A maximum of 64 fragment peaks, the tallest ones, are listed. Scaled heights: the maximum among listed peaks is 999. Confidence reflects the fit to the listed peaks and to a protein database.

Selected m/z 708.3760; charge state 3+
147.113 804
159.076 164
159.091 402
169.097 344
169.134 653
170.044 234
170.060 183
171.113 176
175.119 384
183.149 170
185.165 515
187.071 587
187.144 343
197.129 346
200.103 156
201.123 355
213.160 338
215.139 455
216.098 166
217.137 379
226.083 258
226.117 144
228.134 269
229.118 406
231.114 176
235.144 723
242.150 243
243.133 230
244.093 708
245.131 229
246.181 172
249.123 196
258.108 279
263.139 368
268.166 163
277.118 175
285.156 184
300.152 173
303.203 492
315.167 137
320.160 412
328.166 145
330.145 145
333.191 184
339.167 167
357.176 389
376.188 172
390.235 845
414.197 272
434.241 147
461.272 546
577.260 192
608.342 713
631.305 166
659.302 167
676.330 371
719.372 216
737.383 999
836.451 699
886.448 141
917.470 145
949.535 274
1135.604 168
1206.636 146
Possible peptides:
  VYGLNEIQAGELVEFASGVK, probable
Formula: C96H151N23O31
Theoretical neutral mass: 2122.0946 Da
Error: +5.4 ppm
Explained intensity: 75%
Bond coverage: 14 of 19
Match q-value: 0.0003
Precursor neutral mass: 2122.106 Da
Assignments:
147.113 804 y1
159.076 164 internal-AS
159.091 402 n/a
169.097 344 n/a
169.134 653 n/a
170.044 234 n/a
170.060 183 n/a
171.113 176 internal-GL
175.119 384 n/a
183.149 170 n/a
185.165 515 internal-LV-CO
187.071 587 internal-GE
187.144 343 n/a
197.129 346 n/a
200.103 156 internal-QA
201.123 355 internal-VE-CO
213.160 338 internal-LV
215.139 455 internal-EI-CO
216.098 166 internal-ASG
217.137 379 n/a
226.083 258 internal-NE-H2O
226.117 144 n/a
228.134 269 internal-LN
229.118 406 internal-VE
231.114 176 n/a
235.144 723 a2
242.150 243 internal-IQ
243.133 230 internal-EI
244.093 708 internal-NE
245.131 229 b2-H2O
246.181 172 y2
249.123 196 internal-EF-CO
258.108 279 internal-AGE
263.139 368 b2
268.166 163 n/a
277.118 175 internal-EF
285.156 184 internal-GLN
300.152 173 n/a
303.203 492 y3
315.167 137 internal-ASGV
320.160 412 b3
328.166 145 n/a
330.145 145 n/a
333.191 184 n/a
339.167 167 internal-LNE-H2O
357.176 389 internal-LNE
376.188 172 internal-VEF
390.235 845 y4
414.197 272 internal-GLNE
434.241 147 n/a
461.272 546 y5
577.260 192 n/a
608.342 713 y6
631.305 166 n/a
659.302 167 b6-NH3
676.330 371 b6
719.372 216 y7-H2O
737.383 999 y7
836.451 699 y8
886.448 141 n/a
917.470 145 b8
949.535 274 y9
1135.604 168 y11
1206.636 146 y12

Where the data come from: The digest was prepared with trypsin. MS/MS fragmentation: HCD.